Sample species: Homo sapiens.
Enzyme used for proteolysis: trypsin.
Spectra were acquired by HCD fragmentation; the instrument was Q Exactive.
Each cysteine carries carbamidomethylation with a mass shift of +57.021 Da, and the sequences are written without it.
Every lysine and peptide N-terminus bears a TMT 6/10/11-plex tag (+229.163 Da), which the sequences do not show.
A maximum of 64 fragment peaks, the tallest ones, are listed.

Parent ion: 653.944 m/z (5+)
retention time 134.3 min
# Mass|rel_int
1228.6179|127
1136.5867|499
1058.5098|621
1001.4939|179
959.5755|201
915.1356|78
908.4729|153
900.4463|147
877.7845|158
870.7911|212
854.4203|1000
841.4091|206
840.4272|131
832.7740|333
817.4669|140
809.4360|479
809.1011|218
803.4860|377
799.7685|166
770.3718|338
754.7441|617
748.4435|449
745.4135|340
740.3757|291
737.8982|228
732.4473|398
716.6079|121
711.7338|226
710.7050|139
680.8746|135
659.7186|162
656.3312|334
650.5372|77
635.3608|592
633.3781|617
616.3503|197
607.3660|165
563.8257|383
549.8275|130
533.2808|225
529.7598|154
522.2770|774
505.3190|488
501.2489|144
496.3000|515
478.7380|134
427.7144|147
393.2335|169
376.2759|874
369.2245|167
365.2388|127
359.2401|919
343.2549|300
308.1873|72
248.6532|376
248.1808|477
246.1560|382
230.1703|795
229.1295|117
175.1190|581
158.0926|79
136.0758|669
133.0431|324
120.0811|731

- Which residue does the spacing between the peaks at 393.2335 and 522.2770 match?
  The spacing comes out at 129.0435. That corresponds to glutamate (E), residue mass 129.0426.

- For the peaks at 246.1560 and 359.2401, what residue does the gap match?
  The residue matching the gap of 113.0841 is leucine or isoleucine (L/I), residue mass 113.0841.

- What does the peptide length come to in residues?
  A total of 23 residues.

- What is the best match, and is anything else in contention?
  YELLCLDGTRKPVEEYANCHLAR
Estimated confidence: 99%
Other possibilities: none close

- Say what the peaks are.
  133.0431: immonium C(cam)
136.0758: immonium Y
158.0926: y1-17
175.1190: y1
229.1295: y2-17
230.1703: tag ion
246.1560: y2
248.6532: y4^2
359.2401: y3
365.2388: a1
393.2335: b1
496.3000: y4
522.2770: b2
607.3660: a3
635.3608: b3
650.5372: precursor-17^5
656.3312: y5
710.7050: y16^3
711.7338: b14^3
748.4435: b4
754.7441: b15^3
770.3718: y6
809.1011: b16^3
809.4360: b16^3 M+1
832.7740: b17^3
841.4091: y7
870.7911: b18^3
877.7845: y20^3
908.4729: b5
1136.5867: b7

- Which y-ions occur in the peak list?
  y1, y2, y3, y4, y5, y6, y7, y16 and y20.

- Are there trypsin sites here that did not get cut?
  1 skipped, after R10.

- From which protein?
  Serotransferrin (TF, P02787), residues 578 to 600.